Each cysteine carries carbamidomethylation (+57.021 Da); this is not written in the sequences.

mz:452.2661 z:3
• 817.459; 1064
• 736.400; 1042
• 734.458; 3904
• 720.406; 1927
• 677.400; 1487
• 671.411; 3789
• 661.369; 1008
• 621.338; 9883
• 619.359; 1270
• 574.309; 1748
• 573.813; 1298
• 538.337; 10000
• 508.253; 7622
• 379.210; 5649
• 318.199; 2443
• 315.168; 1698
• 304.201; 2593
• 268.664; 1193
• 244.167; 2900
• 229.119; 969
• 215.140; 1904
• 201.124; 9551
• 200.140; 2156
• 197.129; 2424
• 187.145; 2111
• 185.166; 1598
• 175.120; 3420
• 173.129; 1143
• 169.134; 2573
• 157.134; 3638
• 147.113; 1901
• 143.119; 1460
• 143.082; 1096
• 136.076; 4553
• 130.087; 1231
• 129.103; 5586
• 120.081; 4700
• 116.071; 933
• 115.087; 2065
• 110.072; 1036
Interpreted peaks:
y1	175.120
y3	379.210
y4	508.253
y5	621.338
y6	720.406
y7	817.459
b2	143.082
b6	538.337
b7^2	318.199
b8	734.458
a2	115.087
internal PV-CO	169.134
internal PV	197.129
internal AK	200.140
imm. F	120.081
Peptide call: AAAKPVPVLEGFR [99%]
Molecular formula: C63H103N17O16 | Calculated mass: 1353.7769 Da | Cleavages seen: 7 of 12 | Neutral mass: 1353.776 Da | Order taken from the database: A3-V6, G11-F12

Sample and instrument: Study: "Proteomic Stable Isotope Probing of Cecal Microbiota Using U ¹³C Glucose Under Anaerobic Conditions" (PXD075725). Experimental condition: organism: mouse cecal microbiota; treatment: 100% U-13C glucose labelling; medium: deoxygenated M9 medium with 0.3 g/L sodium thioglycolate; setting: anaerobic incubation. Enzyme used for proteolysis: trypsin. How were the spectra acquired? On Orbitrap Fusion Lumos, using HCD.